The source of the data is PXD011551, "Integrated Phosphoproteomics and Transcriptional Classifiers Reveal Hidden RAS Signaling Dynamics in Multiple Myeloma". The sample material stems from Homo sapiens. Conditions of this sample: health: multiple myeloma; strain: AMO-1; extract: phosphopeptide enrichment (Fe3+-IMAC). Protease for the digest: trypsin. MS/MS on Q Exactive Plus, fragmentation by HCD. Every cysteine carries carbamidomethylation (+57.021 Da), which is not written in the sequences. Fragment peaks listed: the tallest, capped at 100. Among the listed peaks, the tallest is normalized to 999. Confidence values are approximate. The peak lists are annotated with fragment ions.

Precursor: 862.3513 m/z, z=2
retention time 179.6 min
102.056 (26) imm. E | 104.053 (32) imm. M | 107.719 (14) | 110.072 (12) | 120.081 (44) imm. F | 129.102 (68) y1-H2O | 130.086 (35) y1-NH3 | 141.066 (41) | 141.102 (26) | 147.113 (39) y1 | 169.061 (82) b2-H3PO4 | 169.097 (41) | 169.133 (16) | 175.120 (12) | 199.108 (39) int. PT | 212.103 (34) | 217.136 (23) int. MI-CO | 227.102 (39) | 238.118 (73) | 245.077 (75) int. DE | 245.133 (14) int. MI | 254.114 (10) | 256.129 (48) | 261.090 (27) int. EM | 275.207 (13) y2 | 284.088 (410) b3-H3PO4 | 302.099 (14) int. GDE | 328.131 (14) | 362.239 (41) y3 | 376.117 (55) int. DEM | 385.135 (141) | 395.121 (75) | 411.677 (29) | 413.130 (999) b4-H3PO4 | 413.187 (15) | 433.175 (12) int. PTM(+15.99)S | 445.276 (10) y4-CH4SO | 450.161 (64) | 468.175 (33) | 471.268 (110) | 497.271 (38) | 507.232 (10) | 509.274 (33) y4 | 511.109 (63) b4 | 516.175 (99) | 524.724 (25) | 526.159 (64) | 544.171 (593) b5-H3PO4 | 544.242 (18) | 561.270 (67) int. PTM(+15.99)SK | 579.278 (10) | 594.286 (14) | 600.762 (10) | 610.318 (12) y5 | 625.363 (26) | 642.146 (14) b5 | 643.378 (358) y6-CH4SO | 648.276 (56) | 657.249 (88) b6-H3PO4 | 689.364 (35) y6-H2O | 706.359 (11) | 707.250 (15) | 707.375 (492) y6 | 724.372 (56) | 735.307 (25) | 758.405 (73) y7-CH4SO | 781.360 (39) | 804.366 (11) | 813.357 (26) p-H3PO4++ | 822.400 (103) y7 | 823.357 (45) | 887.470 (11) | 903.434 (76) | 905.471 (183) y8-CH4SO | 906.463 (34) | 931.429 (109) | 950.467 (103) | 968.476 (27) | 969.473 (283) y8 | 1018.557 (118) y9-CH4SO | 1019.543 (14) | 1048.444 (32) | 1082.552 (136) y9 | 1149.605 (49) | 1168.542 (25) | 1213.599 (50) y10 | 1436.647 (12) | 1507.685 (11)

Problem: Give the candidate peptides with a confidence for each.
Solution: (+42.01)-S(+79.97)GDEMIFDPTM(+15.99)SKK [firm, 99%]

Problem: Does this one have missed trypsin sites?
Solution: The sequence shows 1: after K13.

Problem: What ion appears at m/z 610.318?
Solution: m/z 610.318: y5, the last 5 residues (TMSKK), charge 1+.